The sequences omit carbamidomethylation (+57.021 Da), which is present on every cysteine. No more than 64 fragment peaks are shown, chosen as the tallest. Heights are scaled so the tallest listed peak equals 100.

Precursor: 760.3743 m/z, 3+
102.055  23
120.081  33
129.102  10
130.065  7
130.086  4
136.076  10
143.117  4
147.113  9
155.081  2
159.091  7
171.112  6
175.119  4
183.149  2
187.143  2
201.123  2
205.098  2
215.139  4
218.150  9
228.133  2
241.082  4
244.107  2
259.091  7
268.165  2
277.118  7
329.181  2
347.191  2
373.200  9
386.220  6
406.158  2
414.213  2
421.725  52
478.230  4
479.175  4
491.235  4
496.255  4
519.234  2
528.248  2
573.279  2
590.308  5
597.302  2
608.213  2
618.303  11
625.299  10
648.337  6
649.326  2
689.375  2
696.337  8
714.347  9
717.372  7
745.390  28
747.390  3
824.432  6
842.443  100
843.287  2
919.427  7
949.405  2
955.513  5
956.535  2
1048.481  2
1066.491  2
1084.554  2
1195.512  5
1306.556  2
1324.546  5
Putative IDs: {"VAGWGFVSDFEELPPGLMEAK": "firm"}
Modified residues: none
Formula: C106H155N23O31S
Mass error: +1.3 ppm
Explained intensity: 83%
Protein match: Serine protease 57 (PRSS57, Q6UWY2)
Taxon: Homo sapiens
Order not fixed by the main ion series: V1-A2, G5-F6, S8-D9, E11-L13, G16-L17
Labelled peaks: 147.11 [y1 +K], 218.15 [y2 +A], 347.19 [y3 +E], 478.23 [y4 +M], 648.34 [y6 +GL], 745.39 [y7 +P], 373.20 [y7++], 842.44 [y8 +P], 421.73 [y8++], 171.11 [b2 +VA], 228.13 [b3 +G], 414.21 [b4 +W], 618.30 [b6 +GF], 717.37 [b7 +V], 919.43 [b9 +SD], 1066.49 [b10 +F], 129.10 [y1-H2O], 130.09 [y1-NH3], 201.12 [y2-NH3], 329.18 [y3-H2O], 824.43 [y8-H2O], 1048.48 [b10-H2O], 1306.56 [b12-H2O], 143.12 [a2], 386.22 [a4], 590.31 [a6], 689.38 [a7], 155.08 [int. PG], 205.10 [int. GF], 241.08 [int. EE-H2O], 244.11 [int. GW], 259.09 [int. EE], 268.17 [int. PGL], 277.12 [int. FE], 406.16 [int. FEE], 479.18 [int. SDFE], 496.26 [int. PPGLM], 528.25 [int. PGLME], 625.30 [int. PPGLME], 102.06 [imm(E)], 120.08 [imm(F)], 159.09 [imm(W)]

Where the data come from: Sample origin: Homo sapiens. Experimental condition: strain: primary erythroid progenitor (CFU-E) cells; material: whole cell lysate; clinical group: healthy donor; treatment: unstimulated, growth factor deprived; method: label-free LC-MS/MS, Q Exactive. For digestion, trypsin was used. Method used for fragmentation: HCD.